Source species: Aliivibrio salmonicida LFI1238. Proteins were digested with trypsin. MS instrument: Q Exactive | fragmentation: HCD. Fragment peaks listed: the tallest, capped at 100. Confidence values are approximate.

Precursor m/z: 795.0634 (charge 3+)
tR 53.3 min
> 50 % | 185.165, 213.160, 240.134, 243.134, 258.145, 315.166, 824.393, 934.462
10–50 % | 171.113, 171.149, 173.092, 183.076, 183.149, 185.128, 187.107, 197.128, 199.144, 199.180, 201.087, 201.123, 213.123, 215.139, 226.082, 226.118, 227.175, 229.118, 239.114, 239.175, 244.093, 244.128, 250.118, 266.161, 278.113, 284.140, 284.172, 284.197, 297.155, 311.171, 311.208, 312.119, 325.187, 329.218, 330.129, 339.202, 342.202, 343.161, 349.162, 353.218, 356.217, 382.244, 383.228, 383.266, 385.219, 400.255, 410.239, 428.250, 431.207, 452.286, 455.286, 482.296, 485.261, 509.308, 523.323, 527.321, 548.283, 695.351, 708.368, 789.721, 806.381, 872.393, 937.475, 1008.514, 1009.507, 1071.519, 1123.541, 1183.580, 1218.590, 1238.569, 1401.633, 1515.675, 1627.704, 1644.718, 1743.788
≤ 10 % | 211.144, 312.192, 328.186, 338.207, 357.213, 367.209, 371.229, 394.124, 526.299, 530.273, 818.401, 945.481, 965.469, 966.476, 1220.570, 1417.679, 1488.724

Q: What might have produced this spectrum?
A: IGSVALVVENYDDAIEFYTHK - 0.99

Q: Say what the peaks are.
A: 240.134 = b(3)-H2O | 824.393 = y(6) | 258.145 = b(3) | 315.166 = int. GSVA | 284.197 = int. VAL | 1238.569 = y(10) | 171.113 = b(2) | 410.239 = b(5)-H2O | 695.351 = y(5) | 385.219 = y(3) | 937.475 = y(7) | 284.172 = y(2) | 548.283 = y(4) | 428.250 = b(5) | 226.118 = int. GSV-H2O | 1123.541 = y(9) | 1008.514 = y(8) | 1515.675 = y(12) | 266.161 = y(2)-H2O | 1401.633 = y(11) | 1644.718 = y(13) | 244.128 = int. GSV | 343.161 = int. VEN | 339.202 = b(4)-H2O | 329.218 = a(4) | 1743.788 = y(14) | 806.381 = y(6)-H2O | 400.255 = a(5) | 523.323 = b(6)-H2O | 1627.704 = y(13)-NH3 | 872.393 = y(14)²⁺ | 383.266 = int. VALV | 530.273 = y(4)-H2O | 371.229 = int. SVAL | 394.124 = int. YDD | 367.209 = y(3)-H2O | 328.186 = int. VVE | 357.213 = b(4)

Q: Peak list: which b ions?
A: b2, b3, b4 and b5.

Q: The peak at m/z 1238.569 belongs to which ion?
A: At m/z 1238.569: y(10), corresponding to the last 10 residues (DDAIEFYTHK), charge 1+.